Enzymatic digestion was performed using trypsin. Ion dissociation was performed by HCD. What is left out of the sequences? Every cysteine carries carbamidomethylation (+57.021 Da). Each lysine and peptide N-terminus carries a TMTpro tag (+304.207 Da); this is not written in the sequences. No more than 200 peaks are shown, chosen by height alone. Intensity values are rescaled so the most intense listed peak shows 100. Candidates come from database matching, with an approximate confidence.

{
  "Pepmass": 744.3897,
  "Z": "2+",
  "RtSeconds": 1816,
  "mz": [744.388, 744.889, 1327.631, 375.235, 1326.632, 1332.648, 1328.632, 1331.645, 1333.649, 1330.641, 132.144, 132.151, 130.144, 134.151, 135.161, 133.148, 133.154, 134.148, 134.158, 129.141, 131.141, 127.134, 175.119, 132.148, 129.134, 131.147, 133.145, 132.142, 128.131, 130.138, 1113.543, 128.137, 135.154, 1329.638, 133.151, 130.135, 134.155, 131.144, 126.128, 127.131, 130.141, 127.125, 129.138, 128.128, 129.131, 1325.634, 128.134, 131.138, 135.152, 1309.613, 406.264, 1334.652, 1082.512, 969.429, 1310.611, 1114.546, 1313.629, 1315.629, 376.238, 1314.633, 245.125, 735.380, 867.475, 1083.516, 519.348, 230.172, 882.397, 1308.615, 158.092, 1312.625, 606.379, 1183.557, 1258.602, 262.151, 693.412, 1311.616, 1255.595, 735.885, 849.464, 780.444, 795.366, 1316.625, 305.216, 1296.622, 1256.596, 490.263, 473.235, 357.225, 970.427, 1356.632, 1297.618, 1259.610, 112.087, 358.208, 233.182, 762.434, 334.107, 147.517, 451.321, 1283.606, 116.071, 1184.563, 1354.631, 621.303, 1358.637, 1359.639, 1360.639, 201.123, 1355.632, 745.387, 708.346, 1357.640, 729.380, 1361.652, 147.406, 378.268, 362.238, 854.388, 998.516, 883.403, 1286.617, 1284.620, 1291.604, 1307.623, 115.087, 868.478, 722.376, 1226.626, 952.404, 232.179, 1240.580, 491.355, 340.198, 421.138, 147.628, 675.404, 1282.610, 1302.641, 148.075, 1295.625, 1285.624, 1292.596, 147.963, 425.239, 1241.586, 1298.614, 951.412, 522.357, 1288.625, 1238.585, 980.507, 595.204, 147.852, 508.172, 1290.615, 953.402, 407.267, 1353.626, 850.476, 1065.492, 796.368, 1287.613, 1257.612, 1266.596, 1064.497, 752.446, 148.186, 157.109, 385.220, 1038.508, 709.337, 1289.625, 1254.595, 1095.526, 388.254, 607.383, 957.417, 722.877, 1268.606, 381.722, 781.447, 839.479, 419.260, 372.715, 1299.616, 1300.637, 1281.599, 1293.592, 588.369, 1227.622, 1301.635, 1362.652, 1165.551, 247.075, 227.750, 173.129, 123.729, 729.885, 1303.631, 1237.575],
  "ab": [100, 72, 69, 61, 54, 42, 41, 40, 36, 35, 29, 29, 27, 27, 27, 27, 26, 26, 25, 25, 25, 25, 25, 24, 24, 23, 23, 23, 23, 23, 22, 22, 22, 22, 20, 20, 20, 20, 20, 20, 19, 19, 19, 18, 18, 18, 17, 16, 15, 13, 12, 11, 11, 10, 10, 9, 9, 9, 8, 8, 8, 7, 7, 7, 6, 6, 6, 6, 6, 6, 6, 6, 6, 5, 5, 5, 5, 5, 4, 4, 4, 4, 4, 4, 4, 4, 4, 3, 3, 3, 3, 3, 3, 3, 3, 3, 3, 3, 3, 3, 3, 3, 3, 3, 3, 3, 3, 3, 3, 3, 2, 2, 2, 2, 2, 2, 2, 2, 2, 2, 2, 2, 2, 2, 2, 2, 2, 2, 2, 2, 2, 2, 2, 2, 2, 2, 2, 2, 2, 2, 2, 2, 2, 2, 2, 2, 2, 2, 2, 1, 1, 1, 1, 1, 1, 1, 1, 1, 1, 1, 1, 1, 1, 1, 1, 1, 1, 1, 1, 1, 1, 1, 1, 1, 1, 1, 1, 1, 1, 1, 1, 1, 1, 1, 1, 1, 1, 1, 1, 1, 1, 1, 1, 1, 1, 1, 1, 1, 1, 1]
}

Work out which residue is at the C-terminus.
R, arginine.

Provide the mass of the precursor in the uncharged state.
1486.765 Da, which is the difference m/z − 1.00728 multiplied by 2.

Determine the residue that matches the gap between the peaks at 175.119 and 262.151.
The gap equals 87.032 and corresponds to serine (S), which has a residue mass of 87.032.

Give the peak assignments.
175.119: y1 +R, 262.151: y2 +S, 375.235: y3 +L, 490.263: y4 +D, 621.303: y5 +M, 795.366: y7 +SS, 882.397: y8 +S, 969.429: y9 +S, 1082.512: y10 +L, 406.264: b1 +T, 519.348: b2 +L, 606.379: b3 +S, 693.412: b4 +S, 780.444: b5 +S, 867.475: b6 +S, 998.516: b7 +M, 1113.543: b8 +D, 1226.626: b9 +L, 157.109: y1-H2O, 158.092: y1-NH3, 245.125: y2-NH3, 357.225: y3-H2O, 358.208: y3-NH3, 473.235: y4-NH3, 951.412: y9-H2O, 952.404: y9-NH3, 1064.497: y10-H2O, 1065.492: y10-NH3, 588.369: b3-H2O, 675.404: b4-H2O, 762.434: b5-H2O, 849.464: b6-H2O, 980.507: b7-H2O, 1095.526: b8-H2O, 378.268: a1, 491.355: a2, 752.446: a5, 839.479: a6, 735.380: precursor-H2O²⁺, 744.388: precursor²⁺, 334.107: SMD internal, 421.138: SSMD internal, 112.087: R-NH3 immonium, 305.216: cleaved tag, 126.128: reporter, 127.125: reporter, 127.131: reporter, 127.134: reporter, 128.128: reporter, 128.131: reporter, 128.134: reporter, 128.137: reporter, 129.131: reporter, 129.134: reporter, 129.138: reporter, 129.141: reporter, 130.135: reporter, 130.138: reporter, 130.141: reporter, 130.144: reporter, 131.138: reporter, 131.141: reporter, 131.144: reporter, 131.147: reporter, 132.142: reporter, 132.144: reporter, 132.148: reporter, 132.151: reporter, 133.145: reporter, 133.148: reporter, 133.151: reporter, 133.154: reporter, 134.148: reporter, 134.151: reporter, 134.155: reporter, 134.158: reporter, 135.152: reporter, 135.154: reporter, 135.161: reporter, 376.238: y3 13C, 407.267: b1 13C, 607.383: b3 13C, 735.885: precursor-H2O²⁺ 13C, 744.889: precursor²⁺ 13C, 745.387: precursor²⁺ 13C2, 781.447: b5 13C, 796.368: y7 13C, 868.478: b6 13C, 883.403: y8 13C, 953.402: y9-NH3 13C, 970.427: y9 13C, 1083.516: y10 13C, 1114.546: b8 13C, 1227.622: b9 13C

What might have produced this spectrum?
{"TLSSSSMDLSR": 0.99}

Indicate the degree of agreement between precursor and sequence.
The calculated m/z is 744.3884, so the error is +1.8 ppm.

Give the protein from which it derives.
Kinesin light chain 2 (KLC2, Q9H0B6), residues 606 to 616.

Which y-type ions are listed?
y1, y2, y3, y4, y5, y7, y8, y9 and y10.